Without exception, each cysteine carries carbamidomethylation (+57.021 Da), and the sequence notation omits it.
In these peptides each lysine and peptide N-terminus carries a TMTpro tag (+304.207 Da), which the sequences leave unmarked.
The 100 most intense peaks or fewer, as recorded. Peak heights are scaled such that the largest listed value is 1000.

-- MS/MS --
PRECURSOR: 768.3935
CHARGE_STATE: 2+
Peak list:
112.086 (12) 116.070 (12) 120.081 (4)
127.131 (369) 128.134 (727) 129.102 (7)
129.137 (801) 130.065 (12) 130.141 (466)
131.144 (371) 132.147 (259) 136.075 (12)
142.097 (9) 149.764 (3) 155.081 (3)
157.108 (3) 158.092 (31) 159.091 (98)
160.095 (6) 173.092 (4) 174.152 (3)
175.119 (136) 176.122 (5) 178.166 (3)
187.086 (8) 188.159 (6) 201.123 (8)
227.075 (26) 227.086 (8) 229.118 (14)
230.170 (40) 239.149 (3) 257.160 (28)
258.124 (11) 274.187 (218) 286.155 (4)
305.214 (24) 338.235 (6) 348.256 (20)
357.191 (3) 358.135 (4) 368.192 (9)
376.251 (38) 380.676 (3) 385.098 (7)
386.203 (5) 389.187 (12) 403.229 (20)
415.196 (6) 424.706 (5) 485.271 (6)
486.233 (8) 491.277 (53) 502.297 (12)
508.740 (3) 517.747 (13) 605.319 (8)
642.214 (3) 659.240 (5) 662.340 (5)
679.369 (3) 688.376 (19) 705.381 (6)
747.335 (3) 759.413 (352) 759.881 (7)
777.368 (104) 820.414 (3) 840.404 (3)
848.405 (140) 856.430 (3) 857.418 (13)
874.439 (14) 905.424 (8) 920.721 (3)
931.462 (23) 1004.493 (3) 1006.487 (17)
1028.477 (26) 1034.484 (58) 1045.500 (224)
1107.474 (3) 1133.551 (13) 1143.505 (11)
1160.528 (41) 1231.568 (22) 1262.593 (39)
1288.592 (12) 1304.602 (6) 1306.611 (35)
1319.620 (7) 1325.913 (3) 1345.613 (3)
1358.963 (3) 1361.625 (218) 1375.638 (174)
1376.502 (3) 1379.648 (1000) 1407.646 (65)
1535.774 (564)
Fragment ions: {"175.119": "y1", "274.187": "y2", "403.229": "y3", "502.297": "y4", "688.376": "y5", "759.413": "y6", "874.439": "y7", "931.462": "y8", "1045.500": "y9", "1160.528": "y10", "376.251": "b1", "491.277": "b2", "605.319": "b3", "662.340": "b4", "777.368": "b5", "848.405": "b6", "1034.484": "b7", "1133.551": "b8", "1262.593": "b9", "157.108": "y1-H2O", "158.092": "y1-NH3", "257.160": "y2-NH3", "386.203": "y3-NH3", "485.271": "y4-NH3", "856.430": "y7-H2O", "857.418": "y7-NH3", "1028.477": "y9-NH3", "1143.505": "y10-NH3", "348.256": "a1", "820.414": "a6", "1006.487": "a7", "759.881": "parent-NH3++", "1535.774": "parent", "201.123": "internal VE-CO", "229.118": "internal VE", "258.124": "internal AW", "286.155": "internal WV", "357.191": "internal AWV", "358.135": "internal NGDA", "415.196": "internal WVE", "486.233": "internal AWVE", "112.086": "immonium R-NH3", "159.091": "immonium W", "305.214": "intact tag", "127.131": "reporter ion", "128.134": "reporter ion", "129.137": "reporter ion", "130.141": "reporter ion", "131.144": "reporter ion", "132.147": "reporter ion", "160.095": "immonium W isotope", "176.122": "y1 isotope"}
Best hit: ADNGDAWVEVR (prob. 99%)
Modified residues: only the fixed ones; Bonds covered: 10 of 10; Residues whose order the peaks leave open: none

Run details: The protease used was trypsin. Data were collected on Orbitrap Exploris 480. Peaks come from MaxQuant's processed lists, in which most multiply charged fragments are given as 1+.